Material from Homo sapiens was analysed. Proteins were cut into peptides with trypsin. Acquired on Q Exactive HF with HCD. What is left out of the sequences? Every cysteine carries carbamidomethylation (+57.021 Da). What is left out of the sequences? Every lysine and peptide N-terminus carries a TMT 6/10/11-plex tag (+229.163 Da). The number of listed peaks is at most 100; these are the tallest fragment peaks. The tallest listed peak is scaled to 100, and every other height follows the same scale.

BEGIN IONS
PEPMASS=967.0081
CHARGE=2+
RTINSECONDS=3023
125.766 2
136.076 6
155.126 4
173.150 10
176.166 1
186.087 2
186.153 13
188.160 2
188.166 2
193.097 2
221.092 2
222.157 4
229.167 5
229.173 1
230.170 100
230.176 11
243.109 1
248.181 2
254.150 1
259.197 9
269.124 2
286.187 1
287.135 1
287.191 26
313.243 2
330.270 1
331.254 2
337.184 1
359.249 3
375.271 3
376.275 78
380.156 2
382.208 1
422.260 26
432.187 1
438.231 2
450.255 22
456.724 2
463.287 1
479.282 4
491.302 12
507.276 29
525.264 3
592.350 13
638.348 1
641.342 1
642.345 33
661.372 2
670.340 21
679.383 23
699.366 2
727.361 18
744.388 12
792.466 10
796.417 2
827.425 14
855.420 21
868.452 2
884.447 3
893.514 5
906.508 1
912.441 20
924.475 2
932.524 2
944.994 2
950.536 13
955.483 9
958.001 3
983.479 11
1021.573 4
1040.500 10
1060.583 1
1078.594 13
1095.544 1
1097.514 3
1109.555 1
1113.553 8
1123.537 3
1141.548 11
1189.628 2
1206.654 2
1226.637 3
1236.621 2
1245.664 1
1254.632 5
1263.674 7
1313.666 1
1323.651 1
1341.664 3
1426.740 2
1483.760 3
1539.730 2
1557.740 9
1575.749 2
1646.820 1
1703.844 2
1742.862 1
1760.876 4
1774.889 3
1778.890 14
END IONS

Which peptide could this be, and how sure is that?
GYGYGQGAGTLSTDK
Certainty: firm

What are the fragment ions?
376.275: y1
491.302: y2
592.350: y3
679.383: y4
792.466: y5
893.514: y6
950.536: y7
1021.573: y8
1078.594: y9
1206.654: y10
1263.674: y11
1426.740: y12
1483.760: y13
1646.820: y14
287.191: b1
450.255: b2
507.276: b3
670.340: b4
727.361: b5
855.420: b6
912.441: b7
983.479: b8
1040.500: b9
1141.548: b10
1254.632: b11
1341.664: b12
1557.740: b14
359.249: y1-NH3
661.372: y4-H2O
932.524: y7-H2O
1060.583: y9-H2O
1189.628: y10-NH3
1245.664: y11-H2O
1123.537: b10-H2O
1236.621: b11-H2O
1323.651: b12-H2O
1539.730: b14-H2O
259.197: a1
422.260: a2
479.282: a3
642.345: a4
699.366: a5
827.425: a6
884.447: a7
955.483: a8
1113.553: a10
1226.637: a11
1313.666: a12
958.001: p-H2O 2+
186.087: internal-GQ
193.097: internal-YG-CO
221.092: internal-YG
243.109: internal-GQG
287.135: internal-GAGT
136.076: immonium Y
230.170: intact tag

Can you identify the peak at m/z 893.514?
The peak at m/z 893.514 comes from y6, that is, the last 6 residues (TLSTDK), charge 1+.

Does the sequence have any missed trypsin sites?
There are none.

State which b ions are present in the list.
b1, b2, b3, b4, b5, b6, b7, b8, b9, b10, b11, b12 and b14.

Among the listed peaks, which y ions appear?
y1, y2, y3, y4, y5, y6, y7, y8, y9, y10, y11, y12, y13 and y14.